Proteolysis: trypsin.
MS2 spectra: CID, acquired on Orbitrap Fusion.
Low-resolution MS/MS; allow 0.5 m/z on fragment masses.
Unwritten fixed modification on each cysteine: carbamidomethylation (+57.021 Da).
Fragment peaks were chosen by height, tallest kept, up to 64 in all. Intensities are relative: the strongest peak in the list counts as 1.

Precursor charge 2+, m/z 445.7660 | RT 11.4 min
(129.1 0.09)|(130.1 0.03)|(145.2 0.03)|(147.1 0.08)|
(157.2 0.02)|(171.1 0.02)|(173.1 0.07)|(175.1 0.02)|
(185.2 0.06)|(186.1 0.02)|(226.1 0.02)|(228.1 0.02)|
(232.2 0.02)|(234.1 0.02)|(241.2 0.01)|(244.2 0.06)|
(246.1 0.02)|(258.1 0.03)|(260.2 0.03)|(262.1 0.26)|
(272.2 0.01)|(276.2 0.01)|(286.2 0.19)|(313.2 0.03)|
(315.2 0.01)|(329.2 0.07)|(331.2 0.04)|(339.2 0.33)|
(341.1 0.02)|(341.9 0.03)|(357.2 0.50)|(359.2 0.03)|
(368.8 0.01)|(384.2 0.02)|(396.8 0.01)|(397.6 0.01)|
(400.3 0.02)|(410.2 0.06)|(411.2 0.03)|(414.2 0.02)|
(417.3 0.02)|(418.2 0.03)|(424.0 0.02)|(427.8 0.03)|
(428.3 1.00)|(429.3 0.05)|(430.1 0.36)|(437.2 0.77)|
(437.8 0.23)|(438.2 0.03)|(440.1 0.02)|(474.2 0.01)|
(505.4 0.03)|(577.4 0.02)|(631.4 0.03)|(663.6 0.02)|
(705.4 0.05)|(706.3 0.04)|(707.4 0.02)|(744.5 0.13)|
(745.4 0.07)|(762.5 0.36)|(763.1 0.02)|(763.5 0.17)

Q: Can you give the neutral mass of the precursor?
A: Mass (neutral) 889.517 Da, computed as (m/z − 1.00728) × 2.

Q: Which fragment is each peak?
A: 129.1 [y1-H2O], 147.1 [y1], 186.1 [b2], 260.2 [y2], 313.2 [y3-H2O], 331.2 [y3], 400.3 [y4-H2O], 418.2 [y4], 437.2 [prec-H2O^2], 505.4 [y5], 631.4 [b7], 705.4 [y7], 744.5 [b8], 762.5 [y8]

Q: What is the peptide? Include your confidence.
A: KGSISSAIK (prob. 0.99)

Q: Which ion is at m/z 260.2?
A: Identity of m/z 260.2: y2 - the last 2 residues (IK), charge 1+.

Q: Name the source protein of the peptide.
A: 26S proteasome regulatory subunit RPN2 C-terminal domain-containing protein (AB1Y20_019480, A0AB34JV60), residues 906 to 914.